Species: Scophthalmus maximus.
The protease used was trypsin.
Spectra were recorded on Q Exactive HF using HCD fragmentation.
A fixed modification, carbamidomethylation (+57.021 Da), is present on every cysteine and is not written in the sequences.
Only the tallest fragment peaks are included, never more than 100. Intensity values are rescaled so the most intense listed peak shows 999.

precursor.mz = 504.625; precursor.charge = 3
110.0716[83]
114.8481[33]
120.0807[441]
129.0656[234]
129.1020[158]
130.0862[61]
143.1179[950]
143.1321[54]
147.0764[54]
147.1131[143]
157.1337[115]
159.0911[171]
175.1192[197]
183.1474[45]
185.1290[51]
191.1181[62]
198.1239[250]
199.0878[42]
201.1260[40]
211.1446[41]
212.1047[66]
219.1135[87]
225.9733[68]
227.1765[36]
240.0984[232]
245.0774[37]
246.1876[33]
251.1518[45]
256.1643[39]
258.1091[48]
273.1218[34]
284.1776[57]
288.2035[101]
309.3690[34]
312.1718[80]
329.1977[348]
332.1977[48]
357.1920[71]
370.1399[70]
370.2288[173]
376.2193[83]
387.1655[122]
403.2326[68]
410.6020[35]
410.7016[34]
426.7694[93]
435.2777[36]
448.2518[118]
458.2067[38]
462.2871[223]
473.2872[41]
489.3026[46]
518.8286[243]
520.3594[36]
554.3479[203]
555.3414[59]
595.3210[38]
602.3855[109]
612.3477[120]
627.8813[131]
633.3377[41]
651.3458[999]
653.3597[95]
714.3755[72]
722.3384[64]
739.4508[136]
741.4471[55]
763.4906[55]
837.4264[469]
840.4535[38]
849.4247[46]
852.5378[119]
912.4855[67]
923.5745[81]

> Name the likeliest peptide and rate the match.
  EQFALALHLITQK (confidence 99%)

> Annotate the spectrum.
| m/z | ion |
|---|---|
| 120.0807 | immonium F |
| 518.8286 | y9 2+ |
| 240.0984 | b2-H2O |
| 462.2871 | y8 2+ |
| 554.3479 | y10 2+ |
| 370.2288 | y6 2+ |
| 129.1020 | y1-H2O |
| 147.1131 | y1 |
| 739.4508 | y6 |
| 627.8813 | y11 2+ |
| 387.1655 | b3-H2O |
| 852.5378 | y7 |
| 602.3855 | y5 |
| 426.7694 | y7 2+ |
| 376.2193 | y3 |
| 110.0716 | immonium H |
| 923.5745 | y8 |
| 403.2326 | int(FALA) |
| 130.0862 | y1-NH3 |
| 332.1977 | int(FAL) |
| 258.1091 | b2 |
| 489.3026 | y4 |
| 256.1643 | int(ALA) |
| 458.2067 | b4-H2O |

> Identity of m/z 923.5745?
m/z 923.5745 corresponds to y8, i.e. the last 8 residues (ALHLITQK), charge 1+.

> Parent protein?
Calreticulin (F2P81_005685, A0A6A4T7X5), residues 620 to 632 (not unique: other genes encoding it, 2).